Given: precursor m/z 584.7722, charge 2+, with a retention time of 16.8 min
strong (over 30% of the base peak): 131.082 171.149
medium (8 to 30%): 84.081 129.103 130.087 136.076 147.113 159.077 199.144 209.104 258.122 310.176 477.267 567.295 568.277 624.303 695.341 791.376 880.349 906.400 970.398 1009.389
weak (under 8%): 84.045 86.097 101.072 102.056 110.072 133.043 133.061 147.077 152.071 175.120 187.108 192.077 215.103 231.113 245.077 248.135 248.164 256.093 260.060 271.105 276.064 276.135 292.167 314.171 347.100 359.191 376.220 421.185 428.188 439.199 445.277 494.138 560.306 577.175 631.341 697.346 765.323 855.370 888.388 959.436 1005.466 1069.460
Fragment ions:
ion	m/z
imm Q-NH3	84.045
imm K-NH3	84.081
imm Q	101.072
y1-H2O	129.103
y1-NH3	130.087
imm C(cam)	133.043
y1	147.113
a2	171.149
internal-VD-CO	187.108
b2	199.144
internal-VD	215.103
y2	248.164
internal-DC(+57.02)	276.064
b3	314.171
internal-DC(+57.02)A	347.100
y3-NH3	359.191
y3	376.220
y7^2+	428.188
y4	477.267
internal-DC(+57.02)AM(+15.99)	494.138
y5-CH4SO	560.306
y5	624.303
y6-CH4SO	631.341
y6	695.341
y7-CH4SO	791.376
y7	855.370
y8-CH4SO	906.400
y8	970.398
y9-CH4SO	1005.466
y9	1069.460
Candidate: VVDC(+57.02)AM(+15.99)TQTK 99%
Intensity explained: 59%
Cleavages seen: 9 of 9
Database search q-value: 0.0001
Protein: MICOS complex subunit MIC27 (moma-1, Q21154)
Protein positions: 94-103
Organism: Caenorhabditis elegans

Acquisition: The study's record names Caenorhabditis elegans and Homo sapiens. The digest was prepared with trypsin. Fragmentation by HCD; spectra measured on Q Exactive HF.